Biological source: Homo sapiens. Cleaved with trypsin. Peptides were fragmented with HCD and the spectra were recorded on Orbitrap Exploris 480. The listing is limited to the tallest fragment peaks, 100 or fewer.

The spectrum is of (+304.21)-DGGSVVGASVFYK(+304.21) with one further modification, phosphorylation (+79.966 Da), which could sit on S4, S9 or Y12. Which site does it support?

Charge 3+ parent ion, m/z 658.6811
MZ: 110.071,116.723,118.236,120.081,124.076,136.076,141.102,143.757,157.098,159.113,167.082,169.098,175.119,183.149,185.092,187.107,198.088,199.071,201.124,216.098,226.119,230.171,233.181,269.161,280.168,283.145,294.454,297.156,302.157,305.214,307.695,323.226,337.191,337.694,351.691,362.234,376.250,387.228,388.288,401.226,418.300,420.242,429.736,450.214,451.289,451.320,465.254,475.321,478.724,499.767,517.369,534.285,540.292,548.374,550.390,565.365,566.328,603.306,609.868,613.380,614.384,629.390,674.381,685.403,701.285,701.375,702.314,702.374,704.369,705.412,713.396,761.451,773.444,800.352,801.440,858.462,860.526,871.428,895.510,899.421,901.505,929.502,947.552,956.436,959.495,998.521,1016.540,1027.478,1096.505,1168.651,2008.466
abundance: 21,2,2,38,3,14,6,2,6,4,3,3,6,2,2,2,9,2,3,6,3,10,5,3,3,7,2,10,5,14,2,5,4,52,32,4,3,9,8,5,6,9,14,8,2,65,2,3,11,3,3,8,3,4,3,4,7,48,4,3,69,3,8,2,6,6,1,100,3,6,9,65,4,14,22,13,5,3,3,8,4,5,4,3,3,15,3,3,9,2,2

b4+ at 701.285, b5+ at 800.352 and b6+ at 899.421 can be explained by S4 but not by S9. The ion evidence from y2+ at 614.384, y3+ at 761.451 and b5+ at 800.352 matches a modified S4 and not a modification on Y12. The position is S4, as in (+304.21)-DGGS(+79.97)VVGASVFYK(+304.21).

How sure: firm, 99%
Ion assignments: 451.32 y1+ +K(+304.21), 614.38 y2+ +Y, 307.70 y2++, 761.45 y3+ +F, 860.53 y4+ +V, 947.55 y5+ +S, 420.24 b1+ +(+304.21)-D, 534.29 b3+ +GG, 701.29 b4+ +S(+79.97), 800.35 b5+ +V, 899.42 b6+ +V, 956.44 b7+ +G, 1027.48 b8+ +A, 603.31 b4-H3PO4+, 702.37 b5-H3PO4+, 801.44 b6-H3PO4+, 858.46 b7-H3PO4+, 929.50 b8-H3PO4+, 1016.54 b9-H3PO4+, 1096.51 b9-H2O+, 871.43 a6+, 157.10 int VG, 159.11 int SV-CO, 169.10 int SV-H2O, 187.11 int SV, 198.09 int GAS-H2O, 216.10 int GAS, 120.08 imm(F), 136.08 imm(Y), 305.21 tag ion